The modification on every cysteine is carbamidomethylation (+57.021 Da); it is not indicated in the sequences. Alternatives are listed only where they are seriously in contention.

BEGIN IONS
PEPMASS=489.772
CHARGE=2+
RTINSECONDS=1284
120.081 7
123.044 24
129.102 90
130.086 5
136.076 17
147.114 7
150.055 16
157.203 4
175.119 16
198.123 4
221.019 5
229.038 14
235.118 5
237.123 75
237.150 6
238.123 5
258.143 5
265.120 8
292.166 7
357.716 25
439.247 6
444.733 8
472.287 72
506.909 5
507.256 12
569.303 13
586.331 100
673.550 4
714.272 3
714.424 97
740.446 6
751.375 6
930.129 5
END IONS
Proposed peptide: TYKNPSLR
Conf.: 99%
PTMs: none
Elemental formula: C43H71N13O13
Monoisotopic mass: 977.5294 Da
Explained intensity: 66%
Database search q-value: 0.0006
Source protein: Adenylyl cyclase-associated protein 2 (CAP2, P40123)
Protein positions: 286-293
Order not fixed by the main ion series: P5-L7
Interpreted peaks: 175.119 y1, 472.287 y4, 586.331 y5, 714.424 y6, 357.716 y6 2+, 439.247 y7 2+, 265.120 b2, 507.256 b4, 569.303 y5-NH3, 237.123 a2, 292.166 int YK, 136.076 imm Y

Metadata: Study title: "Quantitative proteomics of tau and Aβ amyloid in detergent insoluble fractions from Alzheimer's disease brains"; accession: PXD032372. The biological material was derived from Homo sapiens. Sample conditions: material: frontal cortex; clinical group: Alzheimer's disease. Proteins were cut into peptides with trypsin. Fragmentation: HCD; instrument: Orbitrap Eclipse.